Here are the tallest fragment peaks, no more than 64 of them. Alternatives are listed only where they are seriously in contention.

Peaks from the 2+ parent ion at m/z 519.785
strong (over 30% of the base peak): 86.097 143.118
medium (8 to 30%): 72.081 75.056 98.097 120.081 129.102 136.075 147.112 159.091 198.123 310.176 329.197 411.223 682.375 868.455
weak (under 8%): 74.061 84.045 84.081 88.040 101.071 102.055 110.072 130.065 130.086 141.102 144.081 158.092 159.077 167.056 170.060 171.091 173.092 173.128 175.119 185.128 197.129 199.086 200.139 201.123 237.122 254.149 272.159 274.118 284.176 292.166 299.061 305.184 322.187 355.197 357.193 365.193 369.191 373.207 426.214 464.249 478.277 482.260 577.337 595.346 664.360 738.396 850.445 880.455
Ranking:
  [+57.0215]-IWSLATYK: 0.90
Modified residues: carbamidomethylation on the N-terminus
Calculated mass: 1037.5546 Da
Matched intensity: 69%
Backbone bonds with an ion: 7 of 7
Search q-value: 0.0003
Order taken from the database: none
Ion assignments: 74.061 = immonium T, 84.081 = immonium K-NH3, 86.097 = immonium L/I, 129.102 = y1-H2O, 130.086 = y1-NH3, 136.075 = immonium Y, 143.118 = a1, 147.112 = y1, 159.091 = immonium W, 173.092 = internal AT, 173.128 = internal SL-CO, 185.128 = internal LA, 201.123 = internal SL, 254.149 = internal SLA-H2O, 272.159 = internal SLA, 274.118 = internal WS, 292.166 = y2-H2O, 310.176 = y2, 329.197 = a2, 357.193 = b2, 373.207 = internal SLAT, 411.223 = y3, 426.214 = b3-H2O, 464.249 = y4-H2O, 482.260 = y4, 577.337 = y5-H2O, 595.346 = y5, 664.360 = y6-H2O, 682.375 = y6, 850.445 = y7-H2O, 868.455 = y7

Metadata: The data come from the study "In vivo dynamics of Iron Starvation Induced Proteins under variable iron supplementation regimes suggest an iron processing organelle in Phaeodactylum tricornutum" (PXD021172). Source species: Phaeodactylum tricornutum. The sample: material: cells. The proteins had been digested by trypsin. Measured on Q Exactive Plus.